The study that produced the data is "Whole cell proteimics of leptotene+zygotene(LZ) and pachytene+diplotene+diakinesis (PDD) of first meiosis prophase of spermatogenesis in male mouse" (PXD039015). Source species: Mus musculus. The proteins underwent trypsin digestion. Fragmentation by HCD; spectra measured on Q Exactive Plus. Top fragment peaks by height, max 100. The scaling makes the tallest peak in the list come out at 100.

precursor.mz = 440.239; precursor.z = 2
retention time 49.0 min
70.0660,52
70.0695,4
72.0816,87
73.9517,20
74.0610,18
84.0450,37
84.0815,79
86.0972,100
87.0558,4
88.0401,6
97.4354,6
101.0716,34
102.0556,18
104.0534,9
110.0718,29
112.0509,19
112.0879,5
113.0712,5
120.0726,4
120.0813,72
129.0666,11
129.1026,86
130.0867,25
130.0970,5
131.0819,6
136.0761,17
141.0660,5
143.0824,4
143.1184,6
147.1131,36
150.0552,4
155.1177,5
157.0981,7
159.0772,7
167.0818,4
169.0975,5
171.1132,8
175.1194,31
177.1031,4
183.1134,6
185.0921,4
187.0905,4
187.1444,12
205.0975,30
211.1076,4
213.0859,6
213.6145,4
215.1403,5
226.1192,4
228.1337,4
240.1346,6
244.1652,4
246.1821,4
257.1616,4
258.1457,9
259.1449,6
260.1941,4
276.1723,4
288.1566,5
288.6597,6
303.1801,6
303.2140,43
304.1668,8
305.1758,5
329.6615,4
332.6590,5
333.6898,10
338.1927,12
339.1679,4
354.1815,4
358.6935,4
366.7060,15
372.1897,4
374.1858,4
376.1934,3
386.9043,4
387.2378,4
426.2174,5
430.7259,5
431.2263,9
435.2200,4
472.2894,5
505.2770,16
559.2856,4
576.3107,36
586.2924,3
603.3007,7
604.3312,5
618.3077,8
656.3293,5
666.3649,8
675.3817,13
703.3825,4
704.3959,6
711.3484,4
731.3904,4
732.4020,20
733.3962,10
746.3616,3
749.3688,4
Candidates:
* FGVASDKR, confident, 99%
Chemical formula: C38H62N12O12 | Calculated mass: 878.4610 Da | Intensity explained: 38% | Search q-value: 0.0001 | From protein: Pericentriolar material 1 protein (Pcm1, Q9R0L6) | Position in protein: 52-59 | Protein's organism: Mus musculus | Measured neutral mass: 878.463 Da
Marked peaks: V immonium 72.0816, K-NH3 immonium 84.0815, D immonium 88.0401, R-NH3 immonium 112.0879, F immonium 120.0813, y1 175.1194, a2 177.1031, b2 205.0975, int GVA 228.1337, int VAS-H2O 240.1346, int VAS 258.1457, a3 276.1723, y5(2+) 288.6597, y2 303.2140, b3 304.1668, y6(2+) 338.1927, y7(2+) 366.7060, y4 505.2770, y5-NH3 559.2856, y5 576.3107, y6 675.3817, y7 732.4020